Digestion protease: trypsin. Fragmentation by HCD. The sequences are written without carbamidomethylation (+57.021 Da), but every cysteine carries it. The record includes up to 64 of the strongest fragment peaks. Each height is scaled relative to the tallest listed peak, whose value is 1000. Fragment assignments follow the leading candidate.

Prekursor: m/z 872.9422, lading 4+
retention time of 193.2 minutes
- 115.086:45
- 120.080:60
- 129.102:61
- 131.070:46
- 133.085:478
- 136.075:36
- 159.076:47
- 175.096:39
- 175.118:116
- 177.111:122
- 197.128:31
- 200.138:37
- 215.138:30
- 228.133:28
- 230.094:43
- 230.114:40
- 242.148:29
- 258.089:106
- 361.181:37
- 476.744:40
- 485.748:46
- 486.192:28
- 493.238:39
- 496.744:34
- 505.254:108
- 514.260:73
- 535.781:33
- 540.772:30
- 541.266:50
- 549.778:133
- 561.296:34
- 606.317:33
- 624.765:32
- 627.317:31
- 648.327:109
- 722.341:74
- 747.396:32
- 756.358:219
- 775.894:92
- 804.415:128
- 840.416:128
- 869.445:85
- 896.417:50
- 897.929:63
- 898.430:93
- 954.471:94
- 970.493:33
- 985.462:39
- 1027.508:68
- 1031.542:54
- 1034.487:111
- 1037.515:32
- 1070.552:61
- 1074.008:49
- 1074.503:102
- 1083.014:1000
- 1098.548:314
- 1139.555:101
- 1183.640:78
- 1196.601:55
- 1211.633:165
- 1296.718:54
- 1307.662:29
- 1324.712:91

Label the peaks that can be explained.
[(175.118, "y1 +R"), (361.181, "y3 +GE"), (561.296, "y5 +SL"), (648.327, "y6 +S"), (747.396, "y7 +V"), (804.415, "y8 +G"), (1031.542, "y10 +NL"), (1307.662, "y12 +FE"), (775.894, "y14^2 +SR"), (840.416, "y15^2 +E"), (897.929, "y16^2 +D"), (954.471, "y17^2 +L"), (1034.487, "y18^2 +C"), (1083.014, "y19^2 +P"), (722.341, "y19^3"), (1139.555, "y20^2 +L"), (228.133, "b2 +NI"), (627.317, "b5 +REN"), (756.358, "b6 +E"), (869.445, "b7 +I"), (970.493, "b8 +T"), (485.748, "b8^2"), (1027.508, "b9 +G"), (514.260, "b9^2"), (1098.548, "b10 +A"), (549.778, "b10^2"), (1211.633, "b11 +L"), (606.317, "b11^2"), (1324.712, "b12 +L"), (1074.008, "y19-H2O^2"), (1074.503, "y19-NH3^2"), (476.744, "b8-H2O^2"), (505.254, "b9-H2O^2"), (540.772, "b10-H2O^2"), (541.266, "b10-NH3^2"), (200.138, "a2"), (1070.552, "a10"), (1183.640, "a11"), (1296.718, "a12"), (159.076, "TG internal"), (197.128, "IT-H2O internal"), (215.138, "IT internal"), (230.094, "PC-CO internal"), (230.114, "TGA internal"), (242.148, "GAL internal"), (258.089, "PC internal"), (120.080, "imm F"), (898.430, "y16^2 M+1")]

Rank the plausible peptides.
{"NIRENEITGALLPCLDESRFENLGVSSLGER": "confident, 99%"}

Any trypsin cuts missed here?
Missed cleavages: 2; C-terminal to R3 and R19.